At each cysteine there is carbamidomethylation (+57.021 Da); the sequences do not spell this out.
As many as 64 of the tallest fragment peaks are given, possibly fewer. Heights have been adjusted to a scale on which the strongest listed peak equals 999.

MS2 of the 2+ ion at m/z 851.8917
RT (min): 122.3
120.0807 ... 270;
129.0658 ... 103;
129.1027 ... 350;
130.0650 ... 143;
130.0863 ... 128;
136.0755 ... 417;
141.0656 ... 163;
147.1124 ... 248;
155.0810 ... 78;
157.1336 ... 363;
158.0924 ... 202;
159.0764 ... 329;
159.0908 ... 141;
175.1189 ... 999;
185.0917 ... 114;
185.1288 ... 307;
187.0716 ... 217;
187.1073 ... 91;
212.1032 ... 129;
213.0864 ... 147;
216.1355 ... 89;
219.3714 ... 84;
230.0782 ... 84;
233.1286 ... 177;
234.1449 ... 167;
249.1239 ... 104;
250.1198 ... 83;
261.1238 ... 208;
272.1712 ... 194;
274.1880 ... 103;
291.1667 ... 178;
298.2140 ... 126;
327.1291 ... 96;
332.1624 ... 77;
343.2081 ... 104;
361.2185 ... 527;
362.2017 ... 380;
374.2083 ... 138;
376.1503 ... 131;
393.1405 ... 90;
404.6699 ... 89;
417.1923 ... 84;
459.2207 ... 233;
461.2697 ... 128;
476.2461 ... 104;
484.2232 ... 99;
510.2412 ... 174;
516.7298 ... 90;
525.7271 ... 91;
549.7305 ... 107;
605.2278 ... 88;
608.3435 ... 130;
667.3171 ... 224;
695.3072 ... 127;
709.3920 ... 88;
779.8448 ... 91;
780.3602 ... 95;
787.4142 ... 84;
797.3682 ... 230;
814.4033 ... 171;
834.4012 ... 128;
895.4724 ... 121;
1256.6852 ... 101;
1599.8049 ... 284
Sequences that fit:
1. GEQTDNYWTFVAGSK - almost certain
Formula: C76H107N19O26
Precursor error: +3.2 ppm
Bond coverage: 9 of 14
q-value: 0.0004
Protein match: Uncharacterized protein (CHLRE_13g564400v5, A8HRH3)
Location: 282-296
Observed mass: 1701.769 Da
Peak labels: immonium F 120.08; y1-H2O+ 129.10; y1-NH3+ 130.09; immonium Y 136.08; y1+ 147.11; a2+ 159.08; immonium W 159.09; b2+ 187.07; y2-H2O+ 216.14; y2+ 234.14; y3+ 291.17; y4+ 362.20; internal-DNY 393.14; y5+ 461.27; y6+ 608.34; y7+ 709.39; y8+ 895.47

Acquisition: Species: Chlamydomonas reinhardtii. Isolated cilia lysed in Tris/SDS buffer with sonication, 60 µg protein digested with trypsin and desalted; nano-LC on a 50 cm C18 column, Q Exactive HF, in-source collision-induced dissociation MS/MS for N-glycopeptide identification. The sample: strain: M32; genotype: wild type; material: isolated cilia. Proteins were proteolysed with trypsin. Spectra were acquired by HCD fragmentation; the instrument was Q Exactive HF.